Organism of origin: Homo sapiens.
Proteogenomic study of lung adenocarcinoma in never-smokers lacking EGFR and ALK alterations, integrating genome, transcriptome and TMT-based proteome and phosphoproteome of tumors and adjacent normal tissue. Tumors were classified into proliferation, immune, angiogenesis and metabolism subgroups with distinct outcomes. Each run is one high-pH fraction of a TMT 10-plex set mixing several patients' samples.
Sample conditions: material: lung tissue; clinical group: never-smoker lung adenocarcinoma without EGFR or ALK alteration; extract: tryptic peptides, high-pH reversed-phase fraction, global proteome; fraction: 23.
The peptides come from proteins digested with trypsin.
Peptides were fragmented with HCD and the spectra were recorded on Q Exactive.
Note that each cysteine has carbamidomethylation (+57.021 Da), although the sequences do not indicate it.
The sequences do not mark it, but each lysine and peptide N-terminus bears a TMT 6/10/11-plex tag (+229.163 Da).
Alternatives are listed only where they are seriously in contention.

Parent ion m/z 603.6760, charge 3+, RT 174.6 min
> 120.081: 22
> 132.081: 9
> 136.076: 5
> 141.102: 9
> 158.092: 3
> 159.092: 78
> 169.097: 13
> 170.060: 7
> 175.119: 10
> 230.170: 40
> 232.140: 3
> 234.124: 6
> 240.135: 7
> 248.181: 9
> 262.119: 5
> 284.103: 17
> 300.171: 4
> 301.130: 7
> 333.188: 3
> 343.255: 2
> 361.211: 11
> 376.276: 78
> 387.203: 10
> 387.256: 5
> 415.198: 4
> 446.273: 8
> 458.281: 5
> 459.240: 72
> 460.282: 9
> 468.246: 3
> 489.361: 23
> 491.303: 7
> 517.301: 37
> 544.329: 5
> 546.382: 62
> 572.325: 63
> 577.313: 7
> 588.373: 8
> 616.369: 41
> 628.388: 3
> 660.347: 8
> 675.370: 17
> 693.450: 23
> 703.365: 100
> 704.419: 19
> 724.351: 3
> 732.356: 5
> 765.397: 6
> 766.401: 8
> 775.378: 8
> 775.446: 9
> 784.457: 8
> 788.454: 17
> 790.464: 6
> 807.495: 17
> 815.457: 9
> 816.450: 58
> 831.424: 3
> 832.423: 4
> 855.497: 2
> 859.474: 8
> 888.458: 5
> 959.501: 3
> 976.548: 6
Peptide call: GGDIMLWNFGIK (prob. 99%)
Modifications: only the fixed ones
Monoisotopic mass: 1808.0061 Da
Explained intensity: 66%
Protein: DNA damage-binding protein 2 (DDB2, Q92466)
Taxon: Homo sapiens
Residues the ladder does not order: G1-D3
Labelled peaks: 120.081 is imm. F; 159.092 is imm. W; 230.170 is cleaved tag; 234.124 is internal NF-CO; 262.119 is internal NF; 300.171 is internal LW; 301.130 is internal WN; 376.276 is y1; 459.240 is b3; 489.361 is y2; 544.329 is a4; 546.382 is y3; 572.325 is b4; 675.370 is a5; 693.450 is y4; 703.365 is b5; 788.454 is a6; 790.464 is y5-NH3; 807.495 is y5; 816.450 is b6; 976.548 is y6-NH3